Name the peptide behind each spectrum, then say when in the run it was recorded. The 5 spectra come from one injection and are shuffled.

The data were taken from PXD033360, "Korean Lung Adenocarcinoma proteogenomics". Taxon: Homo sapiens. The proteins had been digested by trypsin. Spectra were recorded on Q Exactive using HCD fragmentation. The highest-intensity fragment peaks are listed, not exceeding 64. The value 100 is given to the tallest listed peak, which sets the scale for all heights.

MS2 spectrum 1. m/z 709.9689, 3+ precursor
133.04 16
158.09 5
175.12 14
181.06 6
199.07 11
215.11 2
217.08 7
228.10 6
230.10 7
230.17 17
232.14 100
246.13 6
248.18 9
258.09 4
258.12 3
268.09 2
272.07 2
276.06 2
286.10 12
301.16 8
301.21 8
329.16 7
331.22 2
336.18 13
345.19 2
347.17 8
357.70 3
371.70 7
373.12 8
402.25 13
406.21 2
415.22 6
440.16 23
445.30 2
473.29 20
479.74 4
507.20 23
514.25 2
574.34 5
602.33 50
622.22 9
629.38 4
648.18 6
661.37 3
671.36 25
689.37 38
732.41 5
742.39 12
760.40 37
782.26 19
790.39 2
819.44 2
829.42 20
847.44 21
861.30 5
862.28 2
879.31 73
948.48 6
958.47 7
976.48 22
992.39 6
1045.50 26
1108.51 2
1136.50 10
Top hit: (tmt)-ATAESASEC(cam)LPC(cam)DC(cam)N(deam)GR
Est. probability: 0.99
Identified fragments: immonium C(cam) at 133.04, y1-NH3 at 158.09, y1 at 175.12, int ES-H2O at 199.07, y2-NH3 at 215.11, int ES at 217.08, int PC(cam)-CO at 230.10, tag ion at 230.17, y2 at 232.14, int PC(cam) at 258.09, int C(cam)D at 276.06, b1 at 301.21, y3-H2O at 329.16, y3 at 347.17, int PC(cam)D at 373.12, b2 at 402.25, y7^2 at 440.16, a3 at 445.30, b3 at 473.29, y4 at 507.20, a4 at 574.34, b4 at 602.33, y5 at 622.22, int PC(cam)DC(cam)N(deam) at 648.18, a5 at 661.37, b5-H2O at 671.36, b5 at 689.37, a6 at 732.41, b6-H2O at 742.39, b6 at 760.40, y6 at 782.26, a7 at 819.44, b7-H2O at 829.42, b7 at 847.44, y7-H2O at 861.30, y7-NH3 at 862.28, y7 at 879.31, a8 at 948.48, b8-H2O at 958.47, b8 at 976.48, y8 at 992.39, a9 at 1108.51, b9 at 1136.50
Retention time: 108.2 min

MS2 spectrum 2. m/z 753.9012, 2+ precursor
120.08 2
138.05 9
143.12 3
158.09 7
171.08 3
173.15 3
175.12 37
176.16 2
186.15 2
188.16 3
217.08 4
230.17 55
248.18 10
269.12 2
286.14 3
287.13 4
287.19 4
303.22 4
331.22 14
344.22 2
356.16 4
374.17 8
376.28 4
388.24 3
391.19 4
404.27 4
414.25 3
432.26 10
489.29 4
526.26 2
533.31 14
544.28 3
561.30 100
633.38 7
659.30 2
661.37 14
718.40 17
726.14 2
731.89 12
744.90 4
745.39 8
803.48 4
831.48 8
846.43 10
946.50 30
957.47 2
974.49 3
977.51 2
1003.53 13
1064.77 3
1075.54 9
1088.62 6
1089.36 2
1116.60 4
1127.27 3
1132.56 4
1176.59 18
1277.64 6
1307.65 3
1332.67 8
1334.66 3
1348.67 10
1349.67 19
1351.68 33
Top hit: (tmt)-TTTQGLDGLSER
Est. probability: 0.99
Identified fragments: y1-NH3 at 158.09, y1 at 175.12, int SE at 217.08, tag ion at 230.17, int GLD at 286.14, y2-NH3 at 287.13, a1 at 303.22, b1 at 331.22, y3-NH3 at 374.17, y3 at 391.19, a2 at 404.27, b2-H2O at 414.25, b2 at 432.26, b3 at 533.31, y5-NH3 at 544.28, y5 at 561.30, a4 at 633.38, y6-NH3 at 659.30, b4 at 661.37, b5 at 718.40, precursor-H2O^2 at 744.90, precursor-NH3^2 at 745.39, a6 at 803.48, b6 at 831.48, y8 at 846.43, b7 at 946.50, y9-NH3 at 957.47, y9 at 974.49, b8 at 1003.53, y10 at 1075.54, b9 at 1116.60, y11 at 1176.59
Retention time: 113.3 min

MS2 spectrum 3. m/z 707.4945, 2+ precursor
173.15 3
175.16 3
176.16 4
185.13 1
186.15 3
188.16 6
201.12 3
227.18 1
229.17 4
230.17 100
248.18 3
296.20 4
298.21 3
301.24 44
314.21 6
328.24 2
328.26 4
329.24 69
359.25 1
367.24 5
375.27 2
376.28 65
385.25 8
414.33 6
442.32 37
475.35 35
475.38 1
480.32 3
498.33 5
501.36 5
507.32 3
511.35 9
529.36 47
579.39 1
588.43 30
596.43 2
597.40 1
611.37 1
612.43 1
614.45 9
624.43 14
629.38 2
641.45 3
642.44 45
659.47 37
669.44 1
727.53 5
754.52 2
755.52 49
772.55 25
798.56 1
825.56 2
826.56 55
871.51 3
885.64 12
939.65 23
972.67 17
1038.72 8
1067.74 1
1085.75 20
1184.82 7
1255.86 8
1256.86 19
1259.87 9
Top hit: (tmt)-VLSLLALVK(tmt)
Est. probability: 0.99
Identified fragments: int LA at 185.13, int LS at 201.12, int LL at 227.18, tag ion at 230.17, int LSL-H2O at 296.20, int LLA at 298.21, a1 at 301.24, int LSL at 314.21, b1 at 329.24, y1-NH3 at 359.25, y1 at 376.28, int SLLA at 385.25, a2 at 414.33, b2 at 442.32, y2 at 475.35, a3 at 501.36, b3-H2O at 511.35, b3 at 529.36, y3 at 588.43, a4 at 614.45, b4-H2O at 624.43, b4 at 642.44, y4 at 659.47, a5 at 727.53, b5 at 755.52, y5 at 772.55, a6 at 798.56, b6 at 826.56, y6 at 885.64, b7 at 939.65, y7 at 972.67, b8 at 1038.72, y8-H2O at 1067.74, y8 at 1085.75
Retention time: 180.0 min

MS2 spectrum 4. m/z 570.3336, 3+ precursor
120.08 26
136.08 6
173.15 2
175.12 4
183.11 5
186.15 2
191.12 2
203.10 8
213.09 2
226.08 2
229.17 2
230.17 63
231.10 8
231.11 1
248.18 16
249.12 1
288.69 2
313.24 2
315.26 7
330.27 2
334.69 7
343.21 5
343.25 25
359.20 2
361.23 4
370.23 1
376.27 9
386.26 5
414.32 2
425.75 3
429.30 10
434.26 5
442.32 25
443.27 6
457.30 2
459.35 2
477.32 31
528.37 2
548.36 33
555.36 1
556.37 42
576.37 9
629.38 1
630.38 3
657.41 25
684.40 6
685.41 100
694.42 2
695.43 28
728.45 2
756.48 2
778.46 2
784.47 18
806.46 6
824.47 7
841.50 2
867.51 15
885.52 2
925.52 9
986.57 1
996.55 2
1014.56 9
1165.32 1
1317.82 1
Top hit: (tmt)-LVNEVTEFAK(tmt)T
Est. probability: 0.99
Identified fragments: immonium F at 120.08, int TE-CO at 203.10, int TE-H2O at 213.09, tag ion at 230.17, int TE at 231.10, a1 at 315.26, b1 at 343.25, a2 at 414.32, int AK(tmt) at 429.30, b2 at 442.32, y2 at 477.32, a3 at 528.37, y3 at 548.36, b3 at 556.37, int FAK(tmt) at 576.37, a4 at 657.41, b4 at 685.41, y4 at 695.43, a5 at 756.48, b5 at 784.47, y5-H2O at 806.46, y5 at 824.47, b6-H2O at 867.51, b6 at 885.52, y6 at 925.52, a7 at 986.57, b7-H2O at 996.55, b7 at 1014.56
Retention time: 158.2 min

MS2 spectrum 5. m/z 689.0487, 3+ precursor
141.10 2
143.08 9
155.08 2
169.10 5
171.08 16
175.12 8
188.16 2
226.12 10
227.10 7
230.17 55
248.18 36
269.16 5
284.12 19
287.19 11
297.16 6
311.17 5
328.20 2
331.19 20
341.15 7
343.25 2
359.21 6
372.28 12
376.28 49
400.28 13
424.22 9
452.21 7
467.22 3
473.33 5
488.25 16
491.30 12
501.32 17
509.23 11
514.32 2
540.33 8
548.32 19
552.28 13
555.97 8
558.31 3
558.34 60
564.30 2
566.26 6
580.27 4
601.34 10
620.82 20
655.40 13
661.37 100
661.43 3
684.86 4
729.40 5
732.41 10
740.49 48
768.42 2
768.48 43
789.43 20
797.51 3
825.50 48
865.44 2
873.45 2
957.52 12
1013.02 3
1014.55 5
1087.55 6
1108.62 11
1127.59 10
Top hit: (tmt)-GLTGPIGP(ox)P(ox)GPAGAP(ox)GDK(tmt)
Est. probability: 0.90
Identified fragments: int PA-CO at 141.10, int GP(ox)-CO at 143.08, int GP at 155.08, int PA at 169.10, int GP(ox) at 171.08, int GPA at 226.12, int P(ox)P(ox) at 227.10, tag ion at 230.17, int GP(ox)P(ox) at 284.12, b1 at 287.19, int PAGA at 297.16, y4^2 at 331.19, int GP(ox)P(ox)G at 341.15, a2 at 372.28, y1 at 376.28, b2 at 400.28, int P(ox)P(ox)GPA at 452.21, int P(ox)GPAGA at 467.22, a3 at 473.33, y2 at 491.30, b3 at 501.32, int P(ox)P(ox)GPAG at 509.23, b4-H2O at 540.33, y3 at 548.32, b4 at 558.34, y10^2 at 564.30, y11^2 at 620.82, b5 at 655.40, y4 at 661.37, y5 at 732.41, a6 at 740.49, b6 at 768.48, y6 at 789.43, a7 at 797.51, b7 at 825.50, y8 at 957.52, y9 at 1014.55, b10 at 1108.62, y10 at 1127.59
Retention time: 124.4 min